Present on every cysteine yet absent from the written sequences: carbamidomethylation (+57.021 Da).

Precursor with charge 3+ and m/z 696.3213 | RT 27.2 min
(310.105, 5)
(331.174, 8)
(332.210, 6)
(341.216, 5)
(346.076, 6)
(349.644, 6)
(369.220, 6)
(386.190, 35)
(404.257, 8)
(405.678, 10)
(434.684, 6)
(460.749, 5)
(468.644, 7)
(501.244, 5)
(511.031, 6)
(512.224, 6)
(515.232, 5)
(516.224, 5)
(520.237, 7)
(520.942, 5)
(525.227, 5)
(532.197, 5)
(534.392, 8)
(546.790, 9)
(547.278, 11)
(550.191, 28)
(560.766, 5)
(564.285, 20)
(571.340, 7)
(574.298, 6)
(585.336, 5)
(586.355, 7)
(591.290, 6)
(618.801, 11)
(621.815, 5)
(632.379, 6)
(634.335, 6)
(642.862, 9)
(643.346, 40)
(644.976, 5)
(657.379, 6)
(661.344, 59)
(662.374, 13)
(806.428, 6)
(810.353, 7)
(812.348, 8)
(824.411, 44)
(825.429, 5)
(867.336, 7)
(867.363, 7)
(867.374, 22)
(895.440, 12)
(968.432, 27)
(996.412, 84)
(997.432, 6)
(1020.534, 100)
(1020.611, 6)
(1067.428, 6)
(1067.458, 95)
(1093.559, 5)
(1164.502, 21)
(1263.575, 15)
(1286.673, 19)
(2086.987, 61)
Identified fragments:
m/z 331.174: y5 2+
m/z 386.190: internal-PCK
m/z 404.257: y3
m/z 405.678: b6 2+
m/z 515.232: internal-PCKE
m/z 525.227: b9-H2O 2+
m/z 550.191: b4
m/z 564.285: y4
m/z 661.344: y5
m/z 810.353: b6
m/z 824.411: y6
m/z 867.363: b7
m/z 895.440: y15 2+
m/z 996.412: b8
m/z 1020.534: y8
m/z 1067.458: b9
m/z 1164.502: b10
m/z 1263.575: b11
m/z 2086.987: parent
Peptide matches:
1) HCDHFLGEAPVYPCKEK - 99%
Chemical formula: C92H135N25O27S2
Calculated monoisotopic mass: 2085.9401 Da
Mass error: +1.0 ppm
Share of listed intensity explained: 62%
Measured neutral mass: 2085.942 Da
Order not shown by the fragments: H1-C2, D3-H4, F5-L6, K15-K17

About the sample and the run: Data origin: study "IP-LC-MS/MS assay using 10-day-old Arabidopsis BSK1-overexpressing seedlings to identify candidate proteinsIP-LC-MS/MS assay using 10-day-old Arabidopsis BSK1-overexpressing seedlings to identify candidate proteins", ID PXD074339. Organism: Arabidopsis thaliana. Sample conditions: material: seedlings; time: 10 days; extract: anti-GFP immunoprecipitation. For digestion, trypsin was used. The peptide ions were fragmented by CID; the mass spectrometer was timsTOF Pro.